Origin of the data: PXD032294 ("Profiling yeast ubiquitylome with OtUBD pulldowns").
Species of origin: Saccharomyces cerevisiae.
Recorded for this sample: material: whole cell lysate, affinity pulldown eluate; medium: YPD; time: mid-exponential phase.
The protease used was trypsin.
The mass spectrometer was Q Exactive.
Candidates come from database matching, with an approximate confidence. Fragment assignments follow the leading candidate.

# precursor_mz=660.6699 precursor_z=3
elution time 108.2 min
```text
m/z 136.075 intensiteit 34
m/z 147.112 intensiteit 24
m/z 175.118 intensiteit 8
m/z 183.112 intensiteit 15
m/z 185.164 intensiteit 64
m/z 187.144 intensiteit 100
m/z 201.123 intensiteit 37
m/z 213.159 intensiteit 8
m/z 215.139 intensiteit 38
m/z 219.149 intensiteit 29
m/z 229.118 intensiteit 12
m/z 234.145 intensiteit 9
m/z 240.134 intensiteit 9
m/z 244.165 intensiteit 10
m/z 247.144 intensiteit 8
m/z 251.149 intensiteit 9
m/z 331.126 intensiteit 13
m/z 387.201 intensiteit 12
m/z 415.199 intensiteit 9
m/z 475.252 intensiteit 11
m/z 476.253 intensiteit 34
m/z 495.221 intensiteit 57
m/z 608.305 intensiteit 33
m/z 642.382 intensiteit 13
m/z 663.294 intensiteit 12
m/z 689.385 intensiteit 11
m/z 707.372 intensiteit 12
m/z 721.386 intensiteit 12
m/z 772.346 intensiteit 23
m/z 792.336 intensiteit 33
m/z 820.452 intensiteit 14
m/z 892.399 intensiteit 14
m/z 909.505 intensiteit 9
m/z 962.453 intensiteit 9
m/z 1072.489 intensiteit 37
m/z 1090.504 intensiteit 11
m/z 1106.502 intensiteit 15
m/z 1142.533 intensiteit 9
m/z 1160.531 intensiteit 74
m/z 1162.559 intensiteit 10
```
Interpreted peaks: 147.112 [y1+], 234.145 [y2+], 663.294 [y6+], 792.336 [y7+], 962.453 [y9+], 1160.531 [y11+], 213.159 [b2+], 707.372 [b6+], 820.452 [b7+], 1142.533 [y11-H2O+], 185.164 [a2+], 495.221 [int(DELH)]
Candidate peptides:
* VLDELHIPTAVEENEGSK (confidence 90%)
Modified residues: none | Molecular formula: C85H138N22O32 | Calculated mass: 1978.9848 Da | Explained intensity: 36% | Source protein: N-acyl-phosphatidylethanolamine-hydrolyzing phospholipase D, mitochondrial (FMP30, Q02883) | Protein positions: 186-203 | Taxon: Saccharomyces cerevisiae | Order taken from the database: V1-L2, D3-H6, P8-T9, A10-V11, E13-G16